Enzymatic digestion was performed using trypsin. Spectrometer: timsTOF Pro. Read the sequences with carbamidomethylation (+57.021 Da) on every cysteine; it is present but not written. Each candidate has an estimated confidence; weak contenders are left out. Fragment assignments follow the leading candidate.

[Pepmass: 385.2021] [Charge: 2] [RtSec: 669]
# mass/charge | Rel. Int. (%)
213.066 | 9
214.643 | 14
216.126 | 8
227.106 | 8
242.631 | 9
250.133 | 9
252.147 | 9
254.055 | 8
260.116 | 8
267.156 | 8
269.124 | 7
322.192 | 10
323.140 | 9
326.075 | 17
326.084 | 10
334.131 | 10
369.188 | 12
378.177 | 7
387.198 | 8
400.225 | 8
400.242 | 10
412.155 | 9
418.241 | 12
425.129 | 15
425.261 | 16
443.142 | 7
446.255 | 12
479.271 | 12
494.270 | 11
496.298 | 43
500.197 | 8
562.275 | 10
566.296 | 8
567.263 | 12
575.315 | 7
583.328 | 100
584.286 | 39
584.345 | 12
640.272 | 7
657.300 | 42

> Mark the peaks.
[(425.261, "y3"), (496.298, "y4"), (583.328, "y5"), (479.271, "y4-NH3"), (566.296, "y5-NH3")]

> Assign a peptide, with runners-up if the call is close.
* DASAIHR [0.90]

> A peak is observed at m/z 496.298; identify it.
m/z 496.298 corresponds to y4, i.e. the last 4 residues (AIHR), charge 1+.